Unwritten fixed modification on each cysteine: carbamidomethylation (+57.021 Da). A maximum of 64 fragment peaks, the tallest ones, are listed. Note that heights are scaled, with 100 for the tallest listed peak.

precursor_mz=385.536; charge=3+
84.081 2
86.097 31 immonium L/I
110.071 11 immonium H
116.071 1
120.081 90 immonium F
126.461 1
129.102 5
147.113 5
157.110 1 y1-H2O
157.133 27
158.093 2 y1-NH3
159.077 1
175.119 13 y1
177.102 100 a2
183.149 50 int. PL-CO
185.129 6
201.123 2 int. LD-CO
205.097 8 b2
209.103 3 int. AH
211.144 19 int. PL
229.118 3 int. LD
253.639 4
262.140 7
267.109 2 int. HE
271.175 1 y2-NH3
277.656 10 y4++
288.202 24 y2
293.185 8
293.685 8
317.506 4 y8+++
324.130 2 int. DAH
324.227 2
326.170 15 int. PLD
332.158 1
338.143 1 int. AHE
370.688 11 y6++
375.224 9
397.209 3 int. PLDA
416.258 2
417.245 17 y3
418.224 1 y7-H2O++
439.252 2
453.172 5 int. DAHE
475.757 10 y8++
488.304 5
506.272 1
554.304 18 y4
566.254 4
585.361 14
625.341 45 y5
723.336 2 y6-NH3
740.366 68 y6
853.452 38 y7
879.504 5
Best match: GFPLDAHELR
Confidence: high, 99%
Close rivals: -
Modified residues: none
Intensity explained: 84%
Backbone bonds with an ion: 8 of 9
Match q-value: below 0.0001
From protein: ribonuclease Z (SMACR_05302, A0A8S9A0I5)
Residues: 337-346
Organism: Sordaria macrospora
Order not shown by the fragments: G1-F2

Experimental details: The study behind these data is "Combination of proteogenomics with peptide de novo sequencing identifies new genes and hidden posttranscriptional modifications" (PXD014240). The analysed material came from Sordaria macrospora. The protease used was trypsin.